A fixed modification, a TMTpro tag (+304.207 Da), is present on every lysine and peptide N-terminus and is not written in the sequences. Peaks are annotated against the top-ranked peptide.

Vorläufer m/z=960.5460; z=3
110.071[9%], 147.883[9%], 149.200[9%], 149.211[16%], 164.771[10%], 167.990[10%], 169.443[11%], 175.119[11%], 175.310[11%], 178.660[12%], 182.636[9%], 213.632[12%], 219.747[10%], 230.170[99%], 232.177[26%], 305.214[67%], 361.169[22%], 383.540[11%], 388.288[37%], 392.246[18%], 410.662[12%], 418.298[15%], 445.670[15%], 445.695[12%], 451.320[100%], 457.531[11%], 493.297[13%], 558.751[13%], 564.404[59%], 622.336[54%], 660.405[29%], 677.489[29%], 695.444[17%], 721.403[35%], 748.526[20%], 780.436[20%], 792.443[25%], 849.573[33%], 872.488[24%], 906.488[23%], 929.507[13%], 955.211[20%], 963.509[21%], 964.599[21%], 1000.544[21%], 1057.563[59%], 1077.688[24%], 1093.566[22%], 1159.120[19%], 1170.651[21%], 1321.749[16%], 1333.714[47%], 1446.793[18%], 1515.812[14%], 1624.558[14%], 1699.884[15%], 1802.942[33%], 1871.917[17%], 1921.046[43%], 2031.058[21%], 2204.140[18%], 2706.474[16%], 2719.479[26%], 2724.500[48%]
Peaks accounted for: 451.320 y1, 564.404 y2, 677.489 y3, 748.526 y4, 849.573 y5, 964.599 y6, 1077.688 y7, 1321.749 y9, 392.246 b1, 493.297 b2, 622.336 b3, 721.403 b4, 792.443 b5, 906.488 b6, 963.509 b7, 1802.942 b11, 2031.058 b13, 1093.566 b15-NH3^2+, 305.214 whole tag
Suggested sequence: STEVANGYKEDIDTALLK
Match probability: 99%
Molecular formula: C109[13C]21H214N24[15N]6O41 | Theoretical neutral mass: 2878.6109 Da | Error: +1.8 ppm | Share of listed intensity explained: 41% | Bonds covered: 15 of 17 | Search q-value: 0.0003 | Protein match: Transforming growth factor-beta receptor-associated protein 1 (Tgfbrap1, Q3UR70) | Residues: 437-454 | Taxon: Mus musculus

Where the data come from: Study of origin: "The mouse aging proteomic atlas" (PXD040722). Material from Mus musculus was analysed. Sample details: strain: C57BL/6J; genotype: wild type; mixed in run: ages 6, 15, 24 and 30 months. The proteins underwent trypsin digestion. Instrument for these spectra: Orbitrap Fusion Lumos.